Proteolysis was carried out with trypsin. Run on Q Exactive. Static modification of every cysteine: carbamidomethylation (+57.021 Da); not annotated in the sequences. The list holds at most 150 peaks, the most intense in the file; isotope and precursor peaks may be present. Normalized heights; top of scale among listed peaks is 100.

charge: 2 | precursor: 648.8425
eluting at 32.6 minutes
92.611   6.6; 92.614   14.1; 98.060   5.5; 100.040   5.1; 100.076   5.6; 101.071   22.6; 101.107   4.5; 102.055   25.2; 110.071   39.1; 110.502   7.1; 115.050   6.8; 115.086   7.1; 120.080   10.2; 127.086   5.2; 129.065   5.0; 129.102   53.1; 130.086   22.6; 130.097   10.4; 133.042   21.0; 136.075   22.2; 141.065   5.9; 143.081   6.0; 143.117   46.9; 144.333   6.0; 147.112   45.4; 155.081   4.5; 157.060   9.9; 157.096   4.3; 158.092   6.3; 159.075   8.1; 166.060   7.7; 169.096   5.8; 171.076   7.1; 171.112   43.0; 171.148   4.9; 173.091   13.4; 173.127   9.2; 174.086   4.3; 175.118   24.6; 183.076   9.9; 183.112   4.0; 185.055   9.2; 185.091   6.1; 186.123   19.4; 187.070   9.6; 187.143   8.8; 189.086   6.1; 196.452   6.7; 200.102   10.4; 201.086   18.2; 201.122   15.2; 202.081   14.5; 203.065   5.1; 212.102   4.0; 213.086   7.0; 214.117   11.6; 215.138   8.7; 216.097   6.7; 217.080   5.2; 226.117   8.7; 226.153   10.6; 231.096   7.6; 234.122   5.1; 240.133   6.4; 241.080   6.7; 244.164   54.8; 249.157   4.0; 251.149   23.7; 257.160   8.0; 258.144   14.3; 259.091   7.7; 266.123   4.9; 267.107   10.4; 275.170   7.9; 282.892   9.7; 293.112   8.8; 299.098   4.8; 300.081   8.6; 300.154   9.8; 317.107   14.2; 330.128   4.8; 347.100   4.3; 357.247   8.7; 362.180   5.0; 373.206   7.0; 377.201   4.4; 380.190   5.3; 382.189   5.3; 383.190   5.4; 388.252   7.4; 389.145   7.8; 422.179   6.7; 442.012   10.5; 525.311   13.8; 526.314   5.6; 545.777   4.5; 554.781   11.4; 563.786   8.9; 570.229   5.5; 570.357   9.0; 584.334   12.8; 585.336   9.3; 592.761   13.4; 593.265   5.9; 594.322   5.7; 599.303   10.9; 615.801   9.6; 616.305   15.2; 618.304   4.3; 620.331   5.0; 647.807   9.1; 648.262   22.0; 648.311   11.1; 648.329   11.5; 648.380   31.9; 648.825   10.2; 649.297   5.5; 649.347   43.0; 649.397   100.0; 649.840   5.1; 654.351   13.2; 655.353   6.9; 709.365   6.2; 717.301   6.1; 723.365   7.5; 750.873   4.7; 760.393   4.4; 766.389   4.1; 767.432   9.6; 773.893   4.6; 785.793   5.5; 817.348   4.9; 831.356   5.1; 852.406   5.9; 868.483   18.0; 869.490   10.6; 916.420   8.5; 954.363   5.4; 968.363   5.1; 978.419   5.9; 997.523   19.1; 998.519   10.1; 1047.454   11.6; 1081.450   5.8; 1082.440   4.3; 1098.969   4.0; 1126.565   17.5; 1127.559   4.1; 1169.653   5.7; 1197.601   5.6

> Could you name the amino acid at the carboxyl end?
It is lysine (K).

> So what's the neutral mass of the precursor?
1295.670 Da, the result of (m/z minus 1.00728) times 2.

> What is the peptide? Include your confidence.
VAEETIEHLQK - 0.99

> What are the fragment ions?
147.112 (y1), 275.170 (y2), 388.252 (y3), 525.311 (y4), 654.351 (y5), 767.432 (y6), 868.483 (y7), 997.523 (y8), 1126.565 (y9), 563.786 (y9^2), 1197.601 (y10), 599.303 (y10^2), 171.112 (b2), 300.154 (b3), 129.102 (y1-18), 130.086 (y1-17), 257.160 (y2-18), 258.144 (y2-17), 554.781 (y9-18^2), 143.117 (a2), 330.128 (internal AEE), 362.180 (internal IEH-18), 380.190 (internal IEH), 101.071 (immonium Q), 101.107 (immonium K), 102.055 (immonium E), 110.071 (immonium H), 526.314 (y4 iso1), 655.353 (y5 iso1), 869.490 (y7 iso1), 998.519 (y8 iso1), 1127.559 (y9 iso1)

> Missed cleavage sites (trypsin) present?
No, none.